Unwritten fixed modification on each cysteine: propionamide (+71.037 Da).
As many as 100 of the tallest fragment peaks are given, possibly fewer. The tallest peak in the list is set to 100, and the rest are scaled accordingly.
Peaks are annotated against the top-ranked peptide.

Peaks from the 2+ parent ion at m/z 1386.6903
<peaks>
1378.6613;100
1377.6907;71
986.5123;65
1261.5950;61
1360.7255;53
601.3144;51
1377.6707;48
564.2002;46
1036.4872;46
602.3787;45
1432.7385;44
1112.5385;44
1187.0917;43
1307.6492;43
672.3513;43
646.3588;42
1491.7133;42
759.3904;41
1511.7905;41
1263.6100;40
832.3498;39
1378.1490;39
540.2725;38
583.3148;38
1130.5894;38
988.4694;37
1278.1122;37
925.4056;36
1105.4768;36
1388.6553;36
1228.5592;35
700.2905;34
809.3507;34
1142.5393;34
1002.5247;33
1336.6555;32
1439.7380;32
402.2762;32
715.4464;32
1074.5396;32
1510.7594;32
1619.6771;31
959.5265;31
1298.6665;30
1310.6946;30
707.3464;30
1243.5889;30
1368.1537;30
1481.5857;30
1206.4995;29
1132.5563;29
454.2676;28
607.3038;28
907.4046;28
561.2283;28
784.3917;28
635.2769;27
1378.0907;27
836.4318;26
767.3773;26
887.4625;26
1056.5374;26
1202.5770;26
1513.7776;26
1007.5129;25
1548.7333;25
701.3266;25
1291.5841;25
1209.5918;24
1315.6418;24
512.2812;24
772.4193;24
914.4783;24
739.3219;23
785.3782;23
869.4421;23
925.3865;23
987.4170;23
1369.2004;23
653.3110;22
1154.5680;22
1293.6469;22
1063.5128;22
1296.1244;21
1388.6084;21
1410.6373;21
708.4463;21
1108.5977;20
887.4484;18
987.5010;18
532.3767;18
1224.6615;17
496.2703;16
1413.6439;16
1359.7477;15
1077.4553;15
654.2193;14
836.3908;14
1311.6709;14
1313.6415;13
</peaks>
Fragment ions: 402.2762: y4, 583.3148: b6-H2O, 601.3144: b6, 672.3513: b7, 759.3904: b8, 869.4421: b9-H2O, 887.4484: b9, 986.5123: b10, 1056.5374: b11-NH3, 1112.5385: b12-H2O, 1130.5894: b12, 1243.5889: b13-H2O, 1261.5950: b13, 1293.6469: y13-NH3, 1298.6665: y26-NH3 2+, 1310.6946: y13, 1315.6418: b14-NH3, 1377.6707: precursor-NH3 2+, 1439.7380: y14, 1510.7594: y15, 1548.7333: b16
Possible identities:
1. ASEISIASQVSGMAESYTASSIAQIAAK with an M+1 precursor (doubtful)
Precursor neutral mass: 2771.366 Da (M+1 peak)

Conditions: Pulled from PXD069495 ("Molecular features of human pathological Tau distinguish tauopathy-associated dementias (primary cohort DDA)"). This sample is of Homo sapiens origin. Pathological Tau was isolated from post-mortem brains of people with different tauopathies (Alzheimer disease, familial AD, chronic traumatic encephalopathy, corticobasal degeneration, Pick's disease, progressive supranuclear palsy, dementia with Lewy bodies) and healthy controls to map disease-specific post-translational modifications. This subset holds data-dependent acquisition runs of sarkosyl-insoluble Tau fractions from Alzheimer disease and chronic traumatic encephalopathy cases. Recorded for this sample: material: cerebral cortex; clinical group: chronic traumatic encephalopathy; extract: sarkosyl-insoluble fraction. Protein cleavage by trypsin. What were the spectra measured on? timsTOF Pro.